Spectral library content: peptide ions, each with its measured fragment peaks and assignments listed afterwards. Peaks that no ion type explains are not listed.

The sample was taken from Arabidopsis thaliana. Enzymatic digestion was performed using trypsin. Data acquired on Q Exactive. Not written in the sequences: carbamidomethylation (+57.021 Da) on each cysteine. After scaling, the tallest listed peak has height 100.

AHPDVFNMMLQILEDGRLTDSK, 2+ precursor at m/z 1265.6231
421.188 4 b(4)
459.225 2 int PDVF
520.256 5 b(5)
667.320 3 b(6)
704.312 5 int PDVFNM
776.428 18 y(7)
781.374 3 b(7)
891.454 7 y(8)
912.403 5 b(8)
1020.500 6 y(9)
1043.447 4 b(9)
1116.565 2 y(10)-17
1133.586 14 y(10)
1140.565 2 b(20)-17(2+)
1149.065 9 b(20)(2+)
1153.067 18 y(20)-17(2+)
1156.524 4 b(10)
1161.580 90 y(20)(2+)
1230.107 11 y(21)(2+)
1246.668 17 y(11)
1284.599 3 b(11)
1357.698 6 y(12)-17
1374.726 21 y(12)
1397.678 4 b(12)
1487.812 25 y(13)
1618.856 29 y(14)
1749.894 25 y(15)
1754.816 7 b(15)
1863.961 32 y(16)
2011.009 49 y(17)
2110.083 19 y(18)
2322.145 100 y(20)
Certainty: 0.99

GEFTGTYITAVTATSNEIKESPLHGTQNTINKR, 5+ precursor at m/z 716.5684
584.818 10 y(10)(2+)
689.887 6 y(12)(2+)
693.698 3 y(18)(3+)
722.713 10 y(19)(3+)
733.394 8 y(13)(2+)
738.308 5 b(7)-18
745.424 3 y(6)
756.399 34 y(20)(3+)
780.075 45 y(21)(3+)
797.916 8 y(14)(2+)
813.760 100 y(22)(3+)
846.784 46 y(23)(3+)
851.390 3 b(8)-18
861.968 17 y(15)(2+)
870.453 32 y(24)(3+)
904.146 53 y(25)(3+)
918.514 12 y(16)(2+)
941.840 13 y(26)(3+)
952.448 3 b(9)-18
974.531 3 y(8)
983.023 7 y(17)(2+)
1023.479 5 b(10)-18
1031.557 24 y(9)
1040.051 14 y(18)(2+)
1083.568 26 y(19)(2+)
1125.569 7 y(20)-17(2+)
1134.093 37 y(20)(2+)
1168.613 9 y(10)
1169.610 29 y(21)(2+)
1211.611 8 y(22)-17(2+)
1220.131 49 y(22)(2+)
1269.658 11 y(23)(2+)
1355.711 9 y(25)(2+)
1378.743 5 y(12)
Certainty: 0.99